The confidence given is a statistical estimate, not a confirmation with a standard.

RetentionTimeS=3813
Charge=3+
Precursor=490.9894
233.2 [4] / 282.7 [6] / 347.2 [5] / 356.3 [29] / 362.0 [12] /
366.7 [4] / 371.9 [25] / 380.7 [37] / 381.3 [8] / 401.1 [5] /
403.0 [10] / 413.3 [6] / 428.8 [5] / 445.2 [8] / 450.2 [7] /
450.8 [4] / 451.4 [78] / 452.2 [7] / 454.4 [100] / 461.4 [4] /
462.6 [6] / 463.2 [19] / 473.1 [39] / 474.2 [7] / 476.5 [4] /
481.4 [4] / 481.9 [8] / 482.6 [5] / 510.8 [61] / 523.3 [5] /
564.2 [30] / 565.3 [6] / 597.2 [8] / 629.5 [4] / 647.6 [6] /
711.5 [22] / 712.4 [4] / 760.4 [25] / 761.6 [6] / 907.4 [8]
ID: [TMTpro]-LQTIFLK[TMTpro], probability 0.95
PTMs: a TMTpro tag on the N-terminus and a TMTpro tag on K7
Molecular formula: C58[13C]14H121N11[15N]4O16
Monoisotopic mass: 1469.9467 Da
Source protein: Dysferlin (Dysf, Q9ESD7)
Order not shown by the fragments: L1-Q2, T3-I4
Peak identities:
- y1 +K[TMTpro], 451.4
- y2 +L, 564.2
- y2 2+, 282.7
- y3 +F, 711.5
- y3 2+, 356.3
- y5 2+ +TI, 463.2
- b4, 760.4
- b4 2+, 380.7
- b5 +F, 907.4
- b5 2+, 454.4
- b6 2+ +L, 510.8
- b4-H2O 2+, 371.9
- b5-H2O 2+, 445.2
- y1 isotope, 452.2
- y2 isotope, 565.3
- y3 isotope, 712.4

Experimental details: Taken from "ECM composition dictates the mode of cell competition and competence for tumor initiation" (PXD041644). The sample comes from Mus musculus. Conditions of this sample: material: dermis. Proteins were proteolysed with trypsin. Which instrument and fragmentation? Orbitrap Fusion Lumos and CID. Fragment tolerance: 0.5 m/z.